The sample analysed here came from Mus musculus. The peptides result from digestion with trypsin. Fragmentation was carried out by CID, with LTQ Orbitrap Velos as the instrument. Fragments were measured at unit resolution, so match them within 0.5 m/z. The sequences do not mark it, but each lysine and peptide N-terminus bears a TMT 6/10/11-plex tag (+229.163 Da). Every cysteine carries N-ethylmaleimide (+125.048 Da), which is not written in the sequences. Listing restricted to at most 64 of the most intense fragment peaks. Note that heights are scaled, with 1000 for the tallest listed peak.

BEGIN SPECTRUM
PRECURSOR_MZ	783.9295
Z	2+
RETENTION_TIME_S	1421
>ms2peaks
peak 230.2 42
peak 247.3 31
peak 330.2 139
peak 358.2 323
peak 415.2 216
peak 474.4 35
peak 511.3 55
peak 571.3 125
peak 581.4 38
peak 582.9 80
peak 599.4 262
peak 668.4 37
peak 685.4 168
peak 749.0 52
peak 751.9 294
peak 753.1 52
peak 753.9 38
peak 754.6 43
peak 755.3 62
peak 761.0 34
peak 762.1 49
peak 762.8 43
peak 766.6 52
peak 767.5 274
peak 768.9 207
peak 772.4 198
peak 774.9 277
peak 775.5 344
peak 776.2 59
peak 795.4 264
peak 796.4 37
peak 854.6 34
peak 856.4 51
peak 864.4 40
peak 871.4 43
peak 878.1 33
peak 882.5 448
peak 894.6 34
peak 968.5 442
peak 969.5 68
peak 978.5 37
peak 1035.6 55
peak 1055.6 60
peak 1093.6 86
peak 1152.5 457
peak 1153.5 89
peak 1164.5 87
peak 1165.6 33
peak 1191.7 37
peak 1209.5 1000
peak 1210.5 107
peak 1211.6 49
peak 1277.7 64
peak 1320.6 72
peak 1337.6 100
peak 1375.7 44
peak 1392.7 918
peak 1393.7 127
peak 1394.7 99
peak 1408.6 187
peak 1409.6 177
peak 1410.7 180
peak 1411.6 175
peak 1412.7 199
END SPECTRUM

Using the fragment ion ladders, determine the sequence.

With m/z 783.9295 and charge 2+, the precursor has a neutral mass of 1565.844 Da.

y ladder as read from the C-terminus, with water plus a proton (19.018) as the base:
y ion 474.4: +455.4 = an open gap
y ion 685.4: +211.0 = a gap consistent with N + P
y ion 772.4: +87.0 = S
y ion 871.4: +99.0 = V
y ion 968.5: +97.1 = P
y ion 1055.6: +87.1 = S
y ion 1152.5: +96.9 = P
y ion 1209.5: +57.0 = G
Gap between the last y ion and the whole peptide (MH+): 357.4 = Q with the terminal +229.16

Reading from the N-terminal end, the b series starts at a proton (1.007):
b1 358.2: +357.2 = Q with the terminal +229.16
b2 415.2: +57.0 = G
b4 599.4: +184.2 = a gap consistent with A + L/I, or P + S
b6 795.4: +196.0 = a gap consistent with P + V
b7 882.5: +87.1 = S
b9 1093.6: +211.1 = a gap consistent with N + P
b10 1164.5: +70.9 = A
b11 1277.7: +113.2 = L/I
b12 1392.7: +115.0 = D
Spacing between the final b ion and MH+ minus water: 156.1 = R

Result: QGPSPVS(211.1 Da)ALDR, incomplete where a mass is shown. Mass does not tell L from I, so L stands for either.

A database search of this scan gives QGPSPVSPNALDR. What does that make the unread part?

Gap 211.1 -> PN (211.096)
The whole peptide comes to 1565.836 Da, against 1565.844 measured.

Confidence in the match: high, 99%
Explained peaks: 330.2 -> a1; 358.2 -> b1; 415.2 -> b2; 474.4 -> y4; 571.3 -> a4 or y5-NH3; 581.4 -> b4-H2O; 599.4 -> b4; 668.4 -> a5; 685.4 -> y6; 755.3 -> y7-NH3; 772.4 -> y7; 774.9 -> precursor-H2O²⁺; 795.4 -> b6; 796.4 -> b6 M+1; 864.4 -> b7-H2O; 871.4 -> y8; 882.5 -> b7; 968.5 -> y9; 969.5 -> y9 M+1; 1055.6 -> y10; 1093.6 -> b9; 1152.5 -> y11; 1153.5 -> y11 M+1; 1164.5 -> b10; 1165.6 -> b10 M+1; 1191.7 -> y12-H2O; 1209.5 -> y12; 1210.5 -> y12 M+1; 1277.7 -> b11; 1375.7 -> b12-NH3; 1392.7 -> b12; 1393.7 -> b12 M+1